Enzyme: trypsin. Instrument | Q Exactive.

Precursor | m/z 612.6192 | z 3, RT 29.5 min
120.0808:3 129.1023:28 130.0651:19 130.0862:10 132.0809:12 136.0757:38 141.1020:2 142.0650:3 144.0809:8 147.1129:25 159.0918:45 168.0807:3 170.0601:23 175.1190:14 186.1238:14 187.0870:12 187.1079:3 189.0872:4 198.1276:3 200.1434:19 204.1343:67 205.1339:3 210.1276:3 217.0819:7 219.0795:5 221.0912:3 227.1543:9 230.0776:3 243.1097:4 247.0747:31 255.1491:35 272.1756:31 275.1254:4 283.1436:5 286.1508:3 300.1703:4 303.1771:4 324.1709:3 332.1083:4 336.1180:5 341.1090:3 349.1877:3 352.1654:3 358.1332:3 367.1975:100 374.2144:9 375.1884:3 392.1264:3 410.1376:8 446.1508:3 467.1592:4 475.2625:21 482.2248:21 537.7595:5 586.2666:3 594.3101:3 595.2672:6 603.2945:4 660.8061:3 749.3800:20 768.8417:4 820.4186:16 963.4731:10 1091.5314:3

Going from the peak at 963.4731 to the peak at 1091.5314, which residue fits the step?
The two peaks differ by 128.0583; this matches glutamine (Q), residue mass 128.0586.

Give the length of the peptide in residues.
Residue count: 15.

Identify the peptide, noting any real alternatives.
WLSEDNQE(+14.02)AHHTAQR
Certainty: good, 90%
Next best: -

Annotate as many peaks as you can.
175.12 is y(1) | 303.18 is y(2) | 374.21 is y(3) | 475.26 is y(4) | 749.38 is y(6) | 820.42 is y(7) | 963.47 is y(8) | 1091.53 is y(9) | 603.29 is y(10)++ | 660.81 is y(11)++ | 768.84 is y(13)++ | 300.17 is b(2) | 286.15 is y(2)-NH3 | 594.31 is y(5)-H2O | 537.76 is y(9)-NH3++ | 272.18 is a(2) | 332.11 is internal-SED | 358.13 is internal-DNQ | 446.15 is internal-SEDN | 159.09 is imm. W

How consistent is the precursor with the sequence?
The calculated m/z is 612.6188, so the error is +0.6 ppm.